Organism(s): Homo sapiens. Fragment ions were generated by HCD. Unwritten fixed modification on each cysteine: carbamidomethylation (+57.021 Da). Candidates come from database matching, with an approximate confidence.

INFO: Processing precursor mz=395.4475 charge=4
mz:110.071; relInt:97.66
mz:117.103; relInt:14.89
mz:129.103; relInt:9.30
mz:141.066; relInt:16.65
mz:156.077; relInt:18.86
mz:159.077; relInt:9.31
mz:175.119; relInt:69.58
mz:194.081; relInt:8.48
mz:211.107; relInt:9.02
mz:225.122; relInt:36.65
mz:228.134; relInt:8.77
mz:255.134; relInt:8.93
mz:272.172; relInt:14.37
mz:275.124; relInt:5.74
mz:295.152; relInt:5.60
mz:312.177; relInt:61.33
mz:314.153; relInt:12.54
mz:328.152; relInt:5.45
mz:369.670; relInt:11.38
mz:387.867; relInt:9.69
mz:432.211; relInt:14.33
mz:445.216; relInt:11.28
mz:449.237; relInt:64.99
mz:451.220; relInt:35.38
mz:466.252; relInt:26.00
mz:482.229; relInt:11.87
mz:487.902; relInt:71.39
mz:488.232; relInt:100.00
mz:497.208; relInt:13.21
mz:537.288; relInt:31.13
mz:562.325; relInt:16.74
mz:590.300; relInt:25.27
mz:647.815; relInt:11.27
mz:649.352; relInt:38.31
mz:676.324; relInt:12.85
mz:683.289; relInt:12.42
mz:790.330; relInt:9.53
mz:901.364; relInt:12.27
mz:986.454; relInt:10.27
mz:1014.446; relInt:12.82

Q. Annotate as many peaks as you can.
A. Imm-H (110.071), y1+ (175.119), b2-NH3+ (211.107), y3++ (225.122), b2+ (228.134), internal HH (275.124), y2-NH3+ (295.152), y2+ (312.177), y10+++ (432.211), y3+ (449.237), y11+++ (451.220), y4+ (562.325), y9++ (590.300), y10++ (647.815), y5+ (649.352), y11++ (676.324)

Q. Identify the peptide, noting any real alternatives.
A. VQGDGRWMSLHHR (prob. 99%)

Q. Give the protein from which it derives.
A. Platelet-activating factor acetylhydrolase IB subunit alpha1 (PAFAH1B3, Q15102), residues 17 to 29.